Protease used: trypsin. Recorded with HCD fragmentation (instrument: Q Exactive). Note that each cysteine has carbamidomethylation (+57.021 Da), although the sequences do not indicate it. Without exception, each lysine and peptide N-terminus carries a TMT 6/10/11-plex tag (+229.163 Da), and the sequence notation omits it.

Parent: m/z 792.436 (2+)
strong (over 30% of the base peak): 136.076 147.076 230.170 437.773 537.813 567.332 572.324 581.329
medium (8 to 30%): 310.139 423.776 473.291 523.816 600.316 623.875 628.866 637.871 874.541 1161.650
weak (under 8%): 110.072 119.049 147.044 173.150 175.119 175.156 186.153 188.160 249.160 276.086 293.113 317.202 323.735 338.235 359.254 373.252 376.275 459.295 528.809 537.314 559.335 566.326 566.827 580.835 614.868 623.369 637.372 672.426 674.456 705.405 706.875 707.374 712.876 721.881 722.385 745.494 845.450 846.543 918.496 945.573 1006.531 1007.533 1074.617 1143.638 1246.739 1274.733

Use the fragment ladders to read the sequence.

The precursor has m/z 792.436 and charge 2+, which gives a neutral mass of 1582.857 Da.

b series, read from the N-terminus, beginning at a proton (1.007):
b1 317.202: +316.195 = S with the terminal +229.16
b2 674.456: +357.254 = K(+229.16)
b3 745.494: +71.038 = A
b4 874.541: +129.047 = E
b5 945.573: +71.032 = A
b6 1074.617: +129.044 = E
b7 1161.650: +87.033 = S
b8 1274.733: +113.083 = L/I
Delta (MH+ - H2O - last b): 291.12 = a gap (could be Q + Y, in either order)

Putting the steps together: SKAEAESL[291.12 Da]. This is not a full sequence. I and L are not distinguished.

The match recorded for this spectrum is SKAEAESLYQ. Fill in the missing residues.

Gap 291.12 -> YQ (291.122)
Its calculated mass is 1582.861 Da, and the precursor gives 1582.857.

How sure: near certain, 99%
Peak identities: Y immonium at 136.08, y1 at 147.08, cleaved tag at 230.17, y2-NH3 at 293.11, y2 at 310.14, b1 at 317.20, b5^2+ at 473.29, b6-H2O^2+ at 528.81, b6^2+ at 537.81, b7-H2O^2+ at 572.32, b7^2+ at 581.33, b8-H2O^2+ at 628.87, b8^2+ at 637.87, b2 at 674.46, b3 at 745.49, a4 at 846.54, b4 at 874.54, b5 at 945.57, b6 at 1074.62, b7-H2O at 1143.64, b7 at 1161.65, a8 at 1246.74, b8 at 1274.73